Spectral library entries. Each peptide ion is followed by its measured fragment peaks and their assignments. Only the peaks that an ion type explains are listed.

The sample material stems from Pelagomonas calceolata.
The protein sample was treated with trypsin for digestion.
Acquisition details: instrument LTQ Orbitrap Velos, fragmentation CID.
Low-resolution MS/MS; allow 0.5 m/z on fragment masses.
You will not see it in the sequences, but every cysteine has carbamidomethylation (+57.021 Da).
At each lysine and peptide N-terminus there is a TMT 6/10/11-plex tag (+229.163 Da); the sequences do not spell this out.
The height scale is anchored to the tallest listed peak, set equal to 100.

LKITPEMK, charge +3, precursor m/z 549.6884
315.31=5 [a1]  343.35=11 [b1]  350.81=31 [b2 2+]  367.29=5 [y4 2+]
376.32=14 [y1]  407.65=44 [b3 2+]  436.02=55 [y7 3+]  457.93=100 [b4 2+]
507.39=25 [y2]  508.46=8 [y2 isotope]  570.91=13 [b6 2+]  636.49=13 [y3 or b7 2+]
653.18=20 [y7 2+]  733.51=74 [y4]  734.50=25 [y4 isotope]  834.55=11 [y5]
835.53=6 [y5 isotope]  914.72=7 [b4]
Match probability: 99%